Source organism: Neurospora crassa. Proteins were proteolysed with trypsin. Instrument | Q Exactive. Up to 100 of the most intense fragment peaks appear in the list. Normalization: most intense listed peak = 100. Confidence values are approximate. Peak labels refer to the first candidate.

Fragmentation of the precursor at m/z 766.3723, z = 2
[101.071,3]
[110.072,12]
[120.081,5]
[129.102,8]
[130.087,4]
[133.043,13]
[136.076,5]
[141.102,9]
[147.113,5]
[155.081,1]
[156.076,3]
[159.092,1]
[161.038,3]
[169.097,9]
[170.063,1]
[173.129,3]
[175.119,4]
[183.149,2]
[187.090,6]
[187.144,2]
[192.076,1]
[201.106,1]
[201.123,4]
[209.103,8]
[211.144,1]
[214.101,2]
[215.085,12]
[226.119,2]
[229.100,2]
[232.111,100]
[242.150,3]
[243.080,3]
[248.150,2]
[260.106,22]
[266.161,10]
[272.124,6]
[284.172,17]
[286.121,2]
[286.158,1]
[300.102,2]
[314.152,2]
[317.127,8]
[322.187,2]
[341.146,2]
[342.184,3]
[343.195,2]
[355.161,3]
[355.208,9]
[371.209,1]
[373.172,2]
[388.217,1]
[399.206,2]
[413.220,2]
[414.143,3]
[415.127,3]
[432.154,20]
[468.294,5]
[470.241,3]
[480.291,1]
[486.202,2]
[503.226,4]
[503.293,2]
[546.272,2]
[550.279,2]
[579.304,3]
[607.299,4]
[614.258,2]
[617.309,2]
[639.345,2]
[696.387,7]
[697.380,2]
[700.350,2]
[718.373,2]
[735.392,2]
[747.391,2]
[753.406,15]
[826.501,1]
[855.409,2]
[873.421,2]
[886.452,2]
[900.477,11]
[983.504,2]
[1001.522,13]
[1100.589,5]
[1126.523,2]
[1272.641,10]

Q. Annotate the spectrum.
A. imm(H) = 110.07; imm(F) = 120.08; y1-H2O = 129.10; y1-NH3 = 130.09; a1 = 133.04; y1 = 147.11; int. GP = 155.08; int. VT-CO = 173.13; int. PM-CO = 201.11; int. VT = 201.12; int. AH = 209.10; int. PM = 229.10; a2 = 232.11; b2 = 260.11; y2-H2O = 266.16; int. VGD = 272.12; y2 = 284.17; int. GPM = 286.12; b3 = 317.13; int. LAH = 322.19; int. PML = 342.18; y3 = 355.21; int. GDVT = 373.17; int. GPML = 399.21; int. PMLA = 413.22; b4-H2O = 414.14; b4 = 432.15; y4 = 468.29; int. PMLAH = 550.28; b6-H2O = 614.26; y6 = 696.39; y7 = 753.41; y8 = 900.48; y9-H2O = 983.50; y9 = 1001.52; y10 = 1100.59; y12 = 1272.64

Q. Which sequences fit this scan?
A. C[+57.0215]VGDVTFGPMLAHK - near certain

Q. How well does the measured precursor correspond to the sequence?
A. The m/z should be 766.3734 in theory, so the error is -1.5 ppm.

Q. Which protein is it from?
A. Dihydrolipoyl dehydrogenase (NCU02407, Q7S477), residues 348 to 361.

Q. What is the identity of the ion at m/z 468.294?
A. That's y4 at m/z 468.294, in other words the last 4 residues (LAHK), charge 1+.

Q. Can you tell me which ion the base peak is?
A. That peak, m/z 232.111, is a2: the first 2 residues (CV), charge 1+, minus CO.